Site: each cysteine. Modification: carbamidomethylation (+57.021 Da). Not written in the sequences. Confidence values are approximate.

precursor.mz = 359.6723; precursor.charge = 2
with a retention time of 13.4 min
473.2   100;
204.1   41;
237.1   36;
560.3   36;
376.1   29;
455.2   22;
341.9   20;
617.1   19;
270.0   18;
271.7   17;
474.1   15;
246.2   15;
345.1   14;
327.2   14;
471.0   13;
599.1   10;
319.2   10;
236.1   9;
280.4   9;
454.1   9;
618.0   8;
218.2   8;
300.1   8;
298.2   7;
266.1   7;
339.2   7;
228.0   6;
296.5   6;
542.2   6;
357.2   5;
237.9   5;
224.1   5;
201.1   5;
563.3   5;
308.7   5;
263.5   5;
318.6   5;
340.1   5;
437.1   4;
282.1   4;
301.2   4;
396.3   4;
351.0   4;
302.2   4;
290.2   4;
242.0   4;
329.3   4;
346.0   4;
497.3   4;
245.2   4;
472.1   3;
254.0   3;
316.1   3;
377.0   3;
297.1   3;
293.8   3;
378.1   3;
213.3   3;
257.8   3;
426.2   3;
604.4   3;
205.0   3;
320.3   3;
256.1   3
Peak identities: 204.1 -> y2 +GK, 319.2 -> y3 +D, 376.1 -> y4 +G, 473.2 -> y5 +P, 237.1 -> y5++, 560.3 -> y6 +S, 617.1 -> y7 +G, 246.2 -> b3 +TGS, 455.2 -> y5-H2O, 542.2 -> y6-H2O, 599.1 -> y7-H2O, 218.2 -> a3, 377.0 -> y4 13C, 474.1 -> y5 13C, 618.0 -> y7 13C
Putative peptide: TGSPGDGK
ID confidence: 99%
Lower-ranked matches: nothing close
Mods: none
Chemical formula: C28H47N9O13
Theoretical neutral mass: 717.3293 Da
Intensity explained: 55%
Bond coverage: 6 of 7
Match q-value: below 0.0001
From protein: Nitrogen regulatory PII-like protein (nrgB, Q07428)
Precursor neutral mass: 717.330 Da
Residues whose order the peaks leave open: G7-K8

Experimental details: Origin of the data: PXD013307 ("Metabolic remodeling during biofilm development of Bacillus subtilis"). The sample under study is from Bacillus subtilis subsp. subtilis NCIB 3610 = ATCC 6051 = DSM 10. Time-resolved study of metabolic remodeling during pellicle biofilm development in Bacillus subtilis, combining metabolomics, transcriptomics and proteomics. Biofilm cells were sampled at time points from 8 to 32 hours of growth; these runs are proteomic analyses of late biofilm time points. The sample: strain: NCIB 3610; material: pellicle biofilm cells; time: 28 h. Proteins were cut into peptides with trypsin. Peptides were fragmented with HCD. Expect fragment mass errors of up to 0.5 m/z.